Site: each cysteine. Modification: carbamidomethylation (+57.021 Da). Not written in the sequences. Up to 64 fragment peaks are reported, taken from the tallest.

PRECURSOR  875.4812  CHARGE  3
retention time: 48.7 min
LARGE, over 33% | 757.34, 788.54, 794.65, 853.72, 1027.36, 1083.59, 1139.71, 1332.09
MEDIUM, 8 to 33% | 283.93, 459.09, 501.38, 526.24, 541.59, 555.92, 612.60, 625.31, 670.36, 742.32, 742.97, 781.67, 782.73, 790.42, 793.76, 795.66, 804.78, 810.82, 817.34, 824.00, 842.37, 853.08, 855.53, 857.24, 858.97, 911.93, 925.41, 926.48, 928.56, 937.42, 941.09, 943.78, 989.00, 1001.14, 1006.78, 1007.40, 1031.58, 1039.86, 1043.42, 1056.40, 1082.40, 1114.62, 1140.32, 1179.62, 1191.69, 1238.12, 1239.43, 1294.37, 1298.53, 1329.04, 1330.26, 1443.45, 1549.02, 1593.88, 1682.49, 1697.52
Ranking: {"EIPGGATETLLVLDATTGQNALIQAK": 0.90}
PTMs: none | Molecular formula: C114H194N30O40 | Calculated mass: 2623.4069 Da | Intensity explained: 30% | Backbone bonds with an ion: 11 of 25 | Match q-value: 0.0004 | Taxon: Trichococcus patagoniensis | Neutral mass: 2623.422 Da | Residues whose order the peaks leave open: E1-I2, P3-G4, G5-L11, D14-T16, G18-Q19, N20-A21, Q24-K26
Matched peaks:
ion	m/z
y4	459.09
y6-H2O	625.31
y7	757.34
b17++	842.37
y9-NH3 or b19-H2O++	925.41
b21++	1027.36
y10	1043.42
b11	1082.40
b22++	1083.59
y22++	1114.62
b23++	1139.71
y24++	1191.69
b13	1294.37
y14	1443.45

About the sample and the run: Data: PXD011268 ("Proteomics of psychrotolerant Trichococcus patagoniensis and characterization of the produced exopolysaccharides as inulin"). Species of origin: Trichococcus patagoniensis. Experimental condition: strain: DSM 18806T; material: cells; treatment: growth at 30 °C; extract: French press lysate, in-gel tryptic digest; fraction: gel slice c. Peptides were produced with trypsin as the protease. The peptide ions were fragmented by CID; the mass spectrometer was LTQ Orbitrap. Fragments were measured at unit resolution, so match them within 0.5 m/z.